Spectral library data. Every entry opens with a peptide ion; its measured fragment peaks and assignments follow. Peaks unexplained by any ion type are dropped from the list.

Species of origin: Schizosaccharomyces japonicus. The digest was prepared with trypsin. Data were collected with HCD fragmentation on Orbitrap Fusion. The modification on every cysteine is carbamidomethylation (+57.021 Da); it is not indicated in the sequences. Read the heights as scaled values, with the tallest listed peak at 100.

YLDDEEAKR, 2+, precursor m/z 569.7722
[136.075,19] [immonium Y]
[175.118,4] [y1]
[249.159,37] [a2]
[277.154,7] [b2]
[431.699,6] [y7²⁺]
[488.239,16] [y8²⁺]
[503.290,7] [y4]
[632.332,13] [y5]
[747.358,19] [y6]
[862.386,100] [y7]
[975.477,13] [y8]
Certainty: 0.99

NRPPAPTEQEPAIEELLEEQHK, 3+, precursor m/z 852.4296
[169.097,8] [int. PA]
[271.151,15] [b2]
[432.220,11] [b8²⁺]
[496.250,14] [b9²⁺]
[513.270,9] [y8²⁺]
[536.294,55] [b5]
[541.274,13] [y4]
[552.258,8] [b10-NH3²⁺]
[560.772,42] [b10²⁺]
[577.782,8] [y9²⁺]
[585.254,10] [int. PTEQE]
[634.325,16] [y10²⁺]
[644.818,19] [b12²⁺]
[670.318,51] [y5]
[701.361,22] [b13²⁺]
[718.374,72] [y12²⁺]
[734.395,14] [b7]
[765.876,8] [b14²⁺]
[766.381,11] [y6-NH3]
[773.889,9] [y13-H2O²⁺]
[783.399,53] [y6]
[830.403,28] [b15²⁺]
[846.413,8] [p-H2O³⁺]
[846.758,37] [p-NH3³⁺]
[863.438,31] [b8]
[886.950,17] [b16²⁺]
[896.476,26] [y7]
[991.487,23] [b9]
[1025.521,29] [y8]
[1103.515,9] [b10-NH3]
[1120.534,100] [b10]
[1143.073,13] [y20²⁺]
[1154.569,55] [y9]
[1267.656,13] [y10]
[1288.616,19] [b12]
[1435.769,10] [y12]
Certainty: 0.99